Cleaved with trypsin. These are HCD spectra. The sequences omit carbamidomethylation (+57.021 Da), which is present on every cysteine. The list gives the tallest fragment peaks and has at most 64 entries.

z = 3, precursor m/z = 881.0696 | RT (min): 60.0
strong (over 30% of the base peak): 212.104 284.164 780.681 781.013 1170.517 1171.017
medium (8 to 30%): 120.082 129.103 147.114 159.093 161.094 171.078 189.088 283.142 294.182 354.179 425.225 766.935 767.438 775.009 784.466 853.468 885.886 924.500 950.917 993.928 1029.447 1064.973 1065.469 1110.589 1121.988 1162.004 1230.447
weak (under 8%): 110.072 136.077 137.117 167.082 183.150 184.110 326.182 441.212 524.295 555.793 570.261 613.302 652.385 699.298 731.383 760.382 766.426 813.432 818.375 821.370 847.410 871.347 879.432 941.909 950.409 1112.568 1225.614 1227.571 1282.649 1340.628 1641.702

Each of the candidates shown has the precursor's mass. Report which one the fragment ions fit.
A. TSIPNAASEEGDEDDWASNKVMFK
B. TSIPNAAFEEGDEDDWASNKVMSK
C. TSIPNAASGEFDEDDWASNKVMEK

Best fit: A
Matching the b and y ions to the spectrum gives 23 for A, 7 for B and 8 for C.

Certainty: confident
Identified fragments: 120.082 Imm-F, 129.103 y1-H2O, 147.114 y1, 159.093 Imm-W, 161.094 a2, 171.078 b2-H2O, 184.110 PN-CO internal, 189.088 b2, 212.104 PN internal, 283.142 PNA internal, 284.164 b3-H2O, 294.182 y2, 354.179 PNAA internal, 425.225 y3, 441.212 PNAAS internal, 524.295 y4, 555.793 y9++, 613.302 y10++, 652.385 y5, 766.426 y6, 780.681 y21+++, 781.013 y21+++ iso1, 818.375 y22+++, 821.370 y14++, 853.468 y7, 885.886 y15++, 924.500 y8, 941.909 y16-NH3++, 950.409 y16++, 950.917 y16++ iso1, 993.928 y17++, 1029.447 y18++, 1064.973 y19++, 1065.469 y19++ iso1, 1110.589 y9, 1121.988 y20++, 1162.004 y21-NH3++, 1170.517 y21++, 1171.017 y21++ iso1, 1225.614 y10, 1340.628 y11, 1641.702 y14